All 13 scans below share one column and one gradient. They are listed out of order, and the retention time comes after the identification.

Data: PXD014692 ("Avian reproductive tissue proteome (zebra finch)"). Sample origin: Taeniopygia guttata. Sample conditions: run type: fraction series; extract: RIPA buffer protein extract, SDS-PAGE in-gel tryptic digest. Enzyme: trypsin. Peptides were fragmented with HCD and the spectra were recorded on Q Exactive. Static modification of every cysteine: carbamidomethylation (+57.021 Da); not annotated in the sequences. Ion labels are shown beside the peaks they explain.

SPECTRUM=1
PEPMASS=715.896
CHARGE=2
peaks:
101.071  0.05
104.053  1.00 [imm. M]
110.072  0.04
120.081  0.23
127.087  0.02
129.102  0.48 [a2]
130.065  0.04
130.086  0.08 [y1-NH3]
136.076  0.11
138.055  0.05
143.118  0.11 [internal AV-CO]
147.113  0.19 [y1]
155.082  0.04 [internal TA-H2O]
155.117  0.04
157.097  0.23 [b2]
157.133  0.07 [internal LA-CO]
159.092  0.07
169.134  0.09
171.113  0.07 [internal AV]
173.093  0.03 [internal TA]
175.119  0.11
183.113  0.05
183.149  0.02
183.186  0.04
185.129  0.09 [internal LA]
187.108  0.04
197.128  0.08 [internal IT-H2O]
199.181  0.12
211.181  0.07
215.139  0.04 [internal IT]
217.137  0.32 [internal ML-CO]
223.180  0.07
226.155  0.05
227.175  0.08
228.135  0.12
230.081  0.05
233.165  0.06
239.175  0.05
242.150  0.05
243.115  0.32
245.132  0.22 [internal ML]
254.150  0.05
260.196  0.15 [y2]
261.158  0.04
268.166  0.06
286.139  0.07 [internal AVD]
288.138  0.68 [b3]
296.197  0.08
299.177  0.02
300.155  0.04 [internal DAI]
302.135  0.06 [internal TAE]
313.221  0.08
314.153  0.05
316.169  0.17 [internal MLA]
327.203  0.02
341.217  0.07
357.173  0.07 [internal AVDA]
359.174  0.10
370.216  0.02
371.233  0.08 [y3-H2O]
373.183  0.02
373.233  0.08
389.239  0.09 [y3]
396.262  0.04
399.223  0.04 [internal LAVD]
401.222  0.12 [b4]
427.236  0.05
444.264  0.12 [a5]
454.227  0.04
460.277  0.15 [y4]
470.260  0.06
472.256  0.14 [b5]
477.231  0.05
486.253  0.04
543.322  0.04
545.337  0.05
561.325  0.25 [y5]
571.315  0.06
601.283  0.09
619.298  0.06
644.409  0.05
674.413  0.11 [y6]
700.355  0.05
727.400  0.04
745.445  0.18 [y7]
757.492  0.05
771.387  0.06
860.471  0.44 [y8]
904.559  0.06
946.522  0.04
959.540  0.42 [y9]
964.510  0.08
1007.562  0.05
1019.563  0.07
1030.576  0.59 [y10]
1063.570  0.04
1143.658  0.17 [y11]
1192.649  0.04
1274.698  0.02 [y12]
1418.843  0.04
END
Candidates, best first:
- GVMLAVDAITAELK (90%)
RT: 187.4 min

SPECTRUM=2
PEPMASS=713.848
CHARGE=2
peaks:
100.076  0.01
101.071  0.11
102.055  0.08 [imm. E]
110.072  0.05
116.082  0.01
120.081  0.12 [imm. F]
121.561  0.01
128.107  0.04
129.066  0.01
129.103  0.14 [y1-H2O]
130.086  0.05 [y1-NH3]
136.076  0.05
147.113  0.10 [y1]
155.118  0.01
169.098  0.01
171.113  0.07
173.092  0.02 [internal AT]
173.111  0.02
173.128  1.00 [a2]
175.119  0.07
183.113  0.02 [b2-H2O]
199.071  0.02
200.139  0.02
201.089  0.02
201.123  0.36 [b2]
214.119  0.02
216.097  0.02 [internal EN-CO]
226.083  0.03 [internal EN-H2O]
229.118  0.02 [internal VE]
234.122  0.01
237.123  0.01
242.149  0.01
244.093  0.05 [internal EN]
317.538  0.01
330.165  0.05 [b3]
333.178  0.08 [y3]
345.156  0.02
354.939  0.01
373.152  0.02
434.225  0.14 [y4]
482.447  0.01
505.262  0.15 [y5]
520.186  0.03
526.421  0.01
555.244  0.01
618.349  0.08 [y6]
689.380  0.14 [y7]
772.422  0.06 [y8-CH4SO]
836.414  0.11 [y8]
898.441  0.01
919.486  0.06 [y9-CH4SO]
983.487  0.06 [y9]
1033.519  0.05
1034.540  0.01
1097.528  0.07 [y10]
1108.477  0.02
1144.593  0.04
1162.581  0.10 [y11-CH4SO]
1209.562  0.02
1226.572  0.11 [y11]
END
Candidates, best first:
- TVENFM(ox)ALATGEK (99%)
RT: 83.1 min

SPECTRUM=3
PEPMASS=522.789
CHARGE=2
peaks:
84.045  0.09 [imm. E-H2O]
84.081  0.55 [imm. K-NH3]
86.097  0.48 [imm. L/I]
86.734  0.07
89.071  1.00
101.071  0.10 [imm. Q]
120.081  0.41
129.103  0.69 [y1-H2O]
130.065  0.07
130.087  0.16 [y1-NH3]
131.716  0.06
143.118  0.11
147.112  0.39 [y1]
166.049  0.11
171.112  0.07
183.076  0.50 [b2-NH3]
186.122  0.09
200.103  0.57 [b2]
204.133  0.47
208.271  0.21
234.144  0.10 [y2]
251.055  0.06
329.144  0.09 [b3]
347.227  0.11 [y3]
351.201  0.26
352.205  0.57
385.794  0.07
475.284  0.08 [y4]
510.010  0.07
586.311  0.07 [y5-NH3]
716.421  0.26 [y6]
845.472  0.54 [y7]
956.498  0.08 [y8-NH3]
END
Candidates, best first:
- AQELQQLSK (99%)
RT: 37.9 min

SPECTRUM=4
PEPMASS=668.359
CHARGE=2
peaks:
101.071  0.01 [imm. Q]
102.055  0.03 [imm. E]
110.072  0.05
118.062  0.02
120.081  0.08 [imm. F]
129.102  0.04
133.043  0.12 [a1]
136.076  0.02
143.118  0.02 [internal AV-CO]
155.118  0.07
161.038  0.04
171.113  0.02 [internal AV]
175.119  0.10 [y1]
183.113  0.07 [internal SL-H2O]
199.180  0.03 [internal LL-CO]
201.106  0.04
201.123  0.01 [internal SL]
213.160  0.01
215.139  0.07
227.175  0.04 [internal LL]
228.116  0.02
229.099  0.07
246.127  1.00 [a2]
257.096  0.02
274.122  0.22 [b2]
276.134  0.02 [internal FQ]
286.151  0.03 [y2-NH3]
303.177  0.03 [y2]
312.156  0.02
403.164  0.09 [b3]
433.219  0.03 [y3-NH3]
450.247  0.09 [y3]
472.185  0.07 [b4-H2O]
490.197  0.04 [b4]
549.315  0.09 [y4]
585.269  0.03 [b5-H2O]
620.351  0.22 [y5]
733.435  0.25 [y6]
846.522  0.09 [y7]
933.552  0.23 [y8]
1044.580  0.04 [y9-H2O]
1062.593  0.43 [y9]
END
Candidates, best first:
- CIESLLAVFQR (99%)
RT: 184.8 min

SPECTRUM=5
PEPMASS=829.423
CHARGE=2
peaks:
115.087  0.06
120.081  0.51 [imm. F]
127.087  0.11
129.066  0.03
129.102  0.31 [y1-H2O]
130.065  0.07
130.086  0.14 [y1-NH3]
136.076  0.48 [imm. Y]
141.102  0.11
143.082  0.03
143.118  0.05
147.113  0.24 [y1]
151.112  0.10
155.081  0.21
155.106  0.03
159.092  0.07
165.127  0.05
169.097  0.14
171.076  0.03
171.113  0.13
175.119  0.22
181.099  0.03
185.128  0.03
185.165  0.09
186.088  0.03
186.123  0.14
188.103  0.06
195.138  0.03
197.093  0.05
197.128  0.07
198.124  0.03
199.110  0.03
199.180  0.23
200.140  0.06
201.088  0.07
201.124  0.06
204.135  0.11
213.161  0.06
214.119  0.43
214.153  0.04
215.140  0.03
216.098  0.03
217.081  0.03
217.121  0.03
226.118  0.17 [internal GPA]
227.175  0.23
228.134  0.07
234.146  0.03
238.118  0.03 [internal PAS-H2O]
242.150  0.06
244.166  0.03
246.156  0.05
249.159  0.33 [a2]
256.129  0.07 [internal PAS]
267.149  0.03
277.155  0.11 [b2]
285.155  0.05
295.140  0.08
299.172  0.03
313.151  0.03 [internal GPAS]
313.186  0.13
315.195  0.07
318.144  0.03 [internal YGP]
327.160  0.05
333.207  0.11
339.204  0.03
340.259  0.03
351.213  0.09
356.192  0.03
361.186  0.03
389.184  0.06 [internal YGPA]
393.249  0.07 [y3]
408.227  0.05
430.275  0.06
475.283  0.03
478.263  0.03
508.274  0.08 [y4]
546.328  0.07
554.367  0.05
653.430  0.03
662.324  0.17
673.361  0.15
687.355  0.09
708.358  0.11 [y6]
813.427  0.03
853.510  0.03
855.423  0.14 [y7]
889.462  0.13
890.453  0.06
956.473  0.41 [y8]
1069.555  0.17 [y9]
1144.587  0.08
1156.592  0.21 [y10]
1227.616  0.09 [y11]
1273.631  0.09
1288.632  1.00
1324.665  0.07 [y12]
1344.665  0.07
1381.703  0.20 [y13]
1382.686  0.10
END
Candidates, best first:
- LYGPASITFAEDFVK (90%)
RT: 183.0 min

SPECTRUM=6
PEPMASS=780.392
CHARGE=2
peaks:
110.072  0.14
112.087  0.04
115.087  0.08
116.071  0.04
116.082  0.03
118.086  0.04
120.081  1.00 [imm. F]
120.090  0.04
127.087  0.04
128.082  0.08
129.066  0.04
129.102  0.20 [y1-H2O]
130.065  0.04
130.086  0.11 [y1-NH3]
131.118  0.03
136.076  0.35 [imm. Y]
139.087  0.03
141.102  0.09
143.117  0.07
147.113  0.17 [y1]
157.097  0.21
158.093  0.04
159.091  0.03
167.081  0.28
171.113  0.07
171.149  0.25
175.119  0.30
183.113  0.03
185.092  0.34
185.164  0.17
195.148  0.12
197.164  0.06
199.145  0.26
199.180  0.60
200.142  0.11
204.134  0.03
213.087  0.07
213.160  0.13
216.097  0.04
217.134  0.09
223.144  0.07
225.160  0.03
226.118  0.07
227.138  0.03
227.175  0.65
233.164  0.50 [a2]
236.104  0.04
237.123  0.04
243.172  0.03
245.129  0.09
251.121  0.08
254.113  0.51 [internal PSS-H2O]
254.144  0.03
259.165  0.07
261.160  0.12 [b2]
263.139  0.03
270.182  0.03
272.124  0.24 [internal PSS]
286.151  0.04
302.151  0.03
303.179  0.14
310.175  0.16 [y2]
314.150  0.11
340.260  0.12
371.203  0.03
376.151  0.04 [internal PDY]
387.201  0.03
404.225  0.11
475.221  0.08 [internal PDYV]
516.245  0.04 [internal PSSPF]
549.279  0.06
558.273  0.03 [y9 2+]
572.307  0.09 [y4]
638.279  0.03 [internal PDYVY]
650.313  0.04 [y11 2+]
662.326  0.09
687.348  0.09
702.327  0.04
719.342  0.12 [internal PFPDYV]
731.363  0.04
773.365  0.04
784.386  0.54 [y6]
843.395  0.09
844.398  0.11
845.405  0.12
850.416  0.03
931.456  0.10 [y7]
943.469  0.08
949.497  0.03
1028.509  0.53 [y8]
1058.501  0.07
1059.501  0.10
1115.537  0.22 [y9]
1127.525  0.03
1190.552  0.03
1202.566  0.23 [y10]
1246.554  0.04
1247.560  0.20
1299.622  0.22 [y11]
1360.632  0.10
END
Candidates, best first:
- FLPSSPFPDYVYK (99%)
RT: 158.5 min

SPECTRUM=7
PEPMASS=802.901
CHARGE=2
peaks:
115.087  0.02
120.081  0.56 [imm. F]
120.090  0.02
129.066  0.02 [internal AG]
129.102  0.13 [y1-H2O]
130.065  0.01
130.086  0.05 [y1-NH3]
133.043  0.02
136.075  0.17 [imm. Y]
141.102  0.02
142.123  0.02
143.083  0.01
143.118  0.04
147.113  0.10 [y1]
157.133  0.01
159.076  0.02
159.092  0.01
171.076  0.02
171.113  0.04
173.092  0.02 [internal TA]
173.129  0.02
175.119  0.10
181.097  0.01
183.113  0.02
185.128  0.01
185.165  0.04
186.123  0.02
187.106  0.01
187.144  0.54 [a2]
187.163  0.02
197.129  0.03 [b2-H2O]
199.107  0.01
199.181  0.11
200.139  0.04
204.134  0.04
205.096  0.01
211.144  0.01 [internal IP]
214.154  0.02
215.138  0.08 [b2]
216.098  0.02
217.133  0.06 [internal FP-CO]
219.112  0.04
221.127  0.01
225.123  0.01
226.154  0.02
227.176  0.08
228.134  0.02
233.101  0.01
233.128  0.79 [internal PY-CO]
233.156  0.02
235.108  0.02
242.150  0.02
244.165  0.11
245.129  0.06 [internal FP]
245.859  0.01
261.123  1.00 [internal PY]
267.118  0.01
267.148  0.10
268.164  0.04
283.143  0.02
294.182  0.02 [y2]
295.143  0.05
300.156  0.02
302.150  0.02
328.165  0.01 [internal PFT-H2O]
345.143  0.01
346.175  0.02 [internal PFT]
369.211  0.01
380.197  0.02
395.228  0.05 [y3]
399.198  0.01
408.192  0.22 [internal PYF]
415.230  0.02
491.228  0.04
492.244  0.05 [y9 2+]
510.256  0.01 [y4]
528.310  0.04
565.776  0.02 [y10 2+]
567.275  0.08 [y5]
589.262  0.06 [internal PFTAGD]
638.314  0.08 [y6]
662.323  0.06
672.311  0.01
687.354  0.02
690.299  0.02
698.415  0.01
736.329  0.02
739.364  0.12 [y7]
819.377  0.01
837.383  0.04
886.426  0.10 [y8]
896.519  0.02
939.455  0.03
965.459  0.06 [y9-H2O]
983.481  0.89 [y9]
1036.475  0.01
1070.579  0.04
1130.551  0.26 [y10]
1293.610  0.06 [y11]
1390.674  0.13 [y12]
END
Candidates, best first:
- TIPYFPFTAGDTFK (99%)
RT: 178.3 min

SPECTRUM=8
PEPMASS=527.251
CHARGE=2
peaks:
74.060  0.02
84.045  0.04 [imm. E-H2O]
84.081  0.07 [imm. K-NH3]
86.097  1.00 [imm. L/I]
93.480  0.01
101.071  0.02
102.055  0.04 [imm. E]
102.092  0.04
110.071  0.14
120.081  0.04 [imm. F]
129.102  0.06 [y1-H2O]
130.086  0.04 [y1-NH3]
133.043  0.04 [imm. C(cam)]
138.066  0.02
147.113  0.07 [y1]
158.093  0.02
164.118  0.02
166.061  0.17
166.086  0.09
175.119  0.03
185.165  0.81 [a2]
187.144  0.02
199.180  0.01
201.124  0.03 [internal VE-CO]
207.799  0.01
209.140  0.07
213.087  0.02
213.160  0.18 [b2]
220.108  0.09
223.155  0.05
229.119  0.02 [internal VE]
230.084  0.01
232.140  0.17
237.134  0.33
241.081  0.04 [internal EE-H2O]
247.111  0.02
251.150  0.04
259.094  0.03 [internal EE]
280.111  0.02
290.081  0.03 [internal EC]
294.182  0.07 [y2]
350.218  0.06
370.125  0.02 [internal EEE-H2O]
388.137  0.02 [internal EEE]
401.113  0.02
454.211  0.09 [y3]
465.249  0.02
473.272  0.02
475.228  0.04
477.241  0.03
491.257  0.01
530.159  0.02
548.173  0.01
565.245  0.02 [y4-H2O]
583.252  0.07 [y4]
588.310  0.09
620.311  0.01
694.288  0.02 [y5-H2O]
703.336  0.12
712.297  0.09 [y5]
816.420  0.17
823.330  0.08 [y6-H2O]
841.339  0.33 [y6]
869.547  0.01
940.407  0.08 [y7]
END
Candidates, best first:
- LVEEECFK (99%)
Probably co-isolated: VHIDIGADGR [z=2] - y1 175.119, y2 232.140, b2 237.134, b3 350.218, b4 465.249, y5 475.228, y6 588.310, y7 703.336, y8 816.420
RT: 44.9 min

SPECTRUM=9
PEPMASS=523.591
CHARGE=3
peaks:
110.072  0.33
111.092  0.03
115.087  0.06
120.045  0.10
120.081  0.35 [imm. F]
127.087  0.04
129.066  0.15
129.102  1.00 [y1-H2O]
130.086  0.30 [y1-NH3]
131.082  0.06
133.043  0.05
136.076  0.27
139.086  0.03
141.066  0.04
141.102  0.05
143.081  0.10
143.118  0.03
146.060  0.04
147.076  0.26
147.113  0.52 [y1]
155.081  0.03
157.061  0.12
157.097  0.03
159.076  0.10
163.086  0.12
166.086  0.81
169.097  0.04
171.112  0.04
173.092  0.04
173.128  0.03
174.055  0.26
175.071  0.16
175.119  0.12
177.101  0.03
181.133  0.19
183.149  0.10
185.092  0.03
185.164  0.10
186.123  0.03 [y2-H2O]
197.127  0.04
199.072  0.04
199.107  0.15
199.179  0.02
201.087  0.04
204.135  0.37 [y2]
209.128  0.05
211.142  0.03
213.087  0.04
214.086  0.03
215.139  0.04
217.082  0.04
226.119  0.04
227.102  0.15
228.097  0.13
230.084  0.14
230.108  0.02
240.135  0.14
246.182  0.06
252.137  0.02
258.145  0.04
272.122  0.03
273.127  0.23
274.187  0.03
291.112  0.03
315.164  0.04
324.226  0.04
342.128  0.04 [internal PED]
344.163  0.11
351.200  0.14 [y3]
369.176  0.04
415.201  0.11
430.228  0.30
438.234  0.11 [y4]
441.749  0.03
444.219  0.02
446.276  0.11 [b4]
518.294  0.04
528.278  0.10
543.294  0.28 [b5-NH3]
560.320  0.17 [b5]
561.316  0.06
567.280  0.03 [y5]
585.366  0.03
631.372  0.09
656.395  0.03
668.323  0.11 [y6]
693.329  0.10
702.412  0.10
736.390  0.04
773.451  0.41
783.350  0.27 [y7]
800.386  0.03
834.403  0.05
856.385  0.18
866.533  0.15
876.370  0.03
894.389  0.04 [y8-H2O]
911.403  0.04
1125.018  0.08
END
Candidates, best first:
- KAFVNPEDTESFGK (99%)
RT: 58.7 min

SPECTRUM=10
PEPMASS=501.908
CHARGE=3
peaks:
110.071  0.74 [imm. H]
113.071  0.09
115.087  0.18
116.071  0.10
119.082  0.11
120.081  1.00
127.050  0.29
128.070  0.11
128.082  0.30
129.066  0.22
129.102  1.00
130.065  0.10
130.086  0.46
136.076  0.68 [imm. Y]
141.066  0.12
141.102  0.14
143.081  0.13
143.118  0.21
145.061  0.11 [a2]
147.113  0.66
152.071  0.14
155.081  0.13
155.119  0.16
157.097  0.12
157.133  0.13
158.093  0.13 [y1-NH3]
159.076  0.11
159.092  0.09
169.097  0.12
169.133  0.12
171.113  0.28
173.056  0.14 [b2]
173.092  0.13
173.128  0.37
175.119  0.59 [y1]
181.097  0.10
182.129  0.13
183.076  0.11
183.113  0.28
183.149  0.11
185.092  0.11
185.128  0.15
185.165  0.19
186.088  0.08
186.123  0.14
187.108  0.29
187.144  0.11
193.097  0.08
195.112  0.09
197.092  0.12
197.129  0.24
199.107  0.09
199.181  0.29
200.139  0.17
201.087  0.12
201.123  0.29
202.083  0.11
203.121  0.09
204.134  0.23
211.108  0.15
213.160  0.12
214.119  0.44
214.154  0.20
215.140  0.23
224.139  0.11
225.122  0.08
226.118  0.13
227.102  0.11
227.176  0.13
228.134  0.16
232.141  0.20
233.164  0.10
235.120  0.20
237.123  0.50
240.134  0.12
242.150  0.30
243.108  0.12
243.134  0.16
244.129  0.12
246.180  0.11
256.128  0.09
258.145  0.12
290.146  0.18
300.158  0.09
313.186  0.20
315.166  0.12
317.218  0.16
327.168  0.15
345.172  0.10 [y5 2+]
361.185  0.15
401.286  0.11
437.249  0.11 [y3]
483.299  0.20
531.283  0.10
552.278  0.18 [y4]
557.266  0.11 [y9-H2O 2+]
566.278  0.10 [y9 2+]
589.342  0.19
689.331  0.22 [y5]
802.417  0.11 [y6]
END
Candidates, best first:
- GDSLEAELHDYVR (99%)
RT: 115.9 min

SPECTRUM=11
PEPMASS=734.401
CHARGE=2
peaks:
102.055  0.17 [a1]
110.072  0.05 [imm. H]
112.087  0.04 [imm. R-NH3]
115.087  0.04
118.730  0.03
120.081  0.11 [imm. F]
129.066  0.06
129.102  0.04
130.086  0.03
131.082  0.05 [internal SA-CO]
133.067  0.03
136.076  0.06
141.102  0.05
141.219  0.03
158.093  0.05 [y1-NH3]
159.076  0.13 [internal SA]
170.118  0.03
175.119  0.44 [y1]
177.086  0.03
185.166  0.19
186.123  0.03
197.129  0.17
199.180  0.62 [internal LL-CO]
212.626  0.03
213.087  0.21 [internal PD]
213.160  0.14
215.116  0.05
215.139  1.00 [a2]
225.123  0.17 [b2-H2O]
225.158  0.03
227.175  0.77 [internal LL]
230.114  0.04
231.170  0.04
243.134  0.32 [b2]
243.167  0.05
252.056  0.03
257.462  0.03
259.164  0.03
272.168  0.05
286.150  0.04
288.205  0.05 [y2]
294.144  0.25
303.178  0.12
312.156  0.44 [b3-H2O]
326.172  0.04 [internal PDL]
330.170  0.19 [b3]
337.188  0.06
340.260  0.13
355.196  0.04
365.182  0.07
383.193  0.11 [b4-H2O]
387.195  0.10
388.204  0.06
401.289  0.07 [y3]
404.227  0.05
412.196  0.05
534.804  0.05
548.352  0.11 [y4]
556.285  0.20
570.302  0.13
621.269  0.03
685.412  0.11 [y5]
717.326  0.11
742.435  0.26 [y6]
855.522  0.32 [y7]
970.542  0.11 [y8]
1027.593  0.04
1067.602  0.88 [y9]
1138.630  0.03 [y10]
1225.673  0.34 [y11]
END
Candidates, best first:
- EISAPDLGHFLLR (99%)
RT: 164.6 min

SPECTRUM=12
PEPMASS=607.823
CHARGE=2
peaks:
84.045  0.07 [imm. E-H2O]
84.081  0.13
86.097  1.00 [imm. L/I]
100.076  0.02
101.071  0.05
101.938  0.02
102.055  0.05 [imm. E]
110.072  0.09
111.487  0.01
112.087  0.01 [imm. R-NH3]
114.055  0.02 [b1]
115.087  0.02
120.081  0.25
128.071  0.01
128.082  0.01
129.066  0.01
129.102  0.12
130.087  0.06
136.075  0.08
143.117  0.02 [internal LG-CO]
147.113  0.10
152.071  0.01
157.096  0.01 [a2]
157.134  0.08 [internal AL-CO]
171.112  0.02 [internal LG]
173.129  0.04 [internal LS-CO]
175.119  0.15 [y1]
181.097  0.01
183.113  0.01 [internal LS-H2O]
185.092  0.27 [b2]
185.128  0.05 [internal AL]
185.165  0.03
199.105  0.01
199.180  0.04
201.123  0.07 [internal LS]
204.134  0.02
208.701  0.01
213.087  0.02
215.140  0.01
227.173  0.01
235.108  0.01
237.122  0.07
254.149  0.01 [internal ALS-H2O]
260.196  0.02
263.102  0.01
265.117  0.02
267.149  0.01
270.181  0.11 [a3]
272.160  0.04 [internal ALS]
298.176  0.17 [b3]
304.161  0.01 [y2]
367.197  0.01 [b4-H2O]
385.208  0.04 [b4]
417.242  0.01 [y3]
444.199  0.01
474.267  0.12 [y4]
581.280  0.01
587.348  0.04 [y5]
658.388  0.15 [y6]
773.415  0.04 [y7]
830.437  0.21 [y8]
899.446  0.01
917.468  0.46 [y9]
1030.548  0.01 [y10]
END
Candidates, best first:
- (ac)-AALSGDALGLER (99%)
RT: 135.7 min

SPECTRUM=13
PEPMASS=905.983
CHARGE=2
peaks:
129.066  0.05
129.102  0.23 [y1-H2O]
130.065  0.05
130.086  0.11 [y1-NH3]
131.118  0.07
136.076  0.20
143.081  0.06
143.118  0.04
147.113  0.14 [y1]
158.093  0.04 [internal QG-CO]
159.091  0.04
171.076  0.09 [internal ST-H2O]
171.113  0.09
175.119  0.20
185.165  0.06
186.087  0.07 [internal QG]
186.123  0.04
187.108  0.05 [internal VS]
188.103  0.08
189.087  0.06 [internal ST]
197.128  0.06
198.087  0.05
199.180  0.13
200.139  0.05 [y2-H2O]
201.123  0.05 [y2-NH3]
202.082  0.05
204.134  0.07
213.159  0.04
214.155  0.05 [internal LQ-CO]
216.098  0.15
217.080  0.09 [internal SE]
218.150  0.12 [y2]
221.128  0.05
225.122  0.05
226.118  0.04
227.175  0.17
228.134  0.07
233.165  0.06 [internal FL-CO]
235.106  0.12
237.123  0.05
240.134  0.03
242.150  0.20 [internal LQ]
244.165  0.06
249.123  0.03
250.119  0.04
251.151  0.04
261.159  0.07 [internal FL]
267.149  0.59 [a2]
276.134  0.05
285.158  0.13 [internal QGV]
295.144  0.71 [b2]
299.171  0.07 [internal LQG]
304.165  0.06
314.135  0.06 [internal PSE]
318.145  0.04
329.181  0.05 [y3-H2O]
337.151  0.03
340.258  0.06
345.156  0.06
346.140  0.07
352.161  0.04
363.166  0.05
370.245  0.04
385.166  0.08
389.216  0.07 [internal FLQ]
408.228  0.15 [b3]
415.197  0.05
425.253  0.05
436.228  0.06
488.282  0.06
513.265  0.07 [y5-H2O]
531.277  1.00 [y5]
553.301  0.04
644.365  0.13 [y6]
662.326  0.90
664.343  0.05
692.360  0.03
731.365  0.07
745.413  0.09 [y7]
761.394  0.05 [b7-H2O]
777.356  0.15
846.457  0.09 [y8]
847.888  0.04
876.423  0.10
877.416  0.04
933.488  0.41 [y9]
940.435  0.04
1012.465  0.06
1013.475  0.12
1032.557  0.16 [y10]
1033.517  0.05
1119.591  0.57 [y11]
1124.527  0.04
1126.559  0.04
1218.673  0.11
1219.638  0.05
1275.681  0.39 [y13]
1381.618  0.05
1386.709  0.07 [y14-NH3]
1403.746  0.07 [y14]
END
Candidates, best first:
- FFLQGVSVSTTLPSEAK (99%)
RT: 170.5 min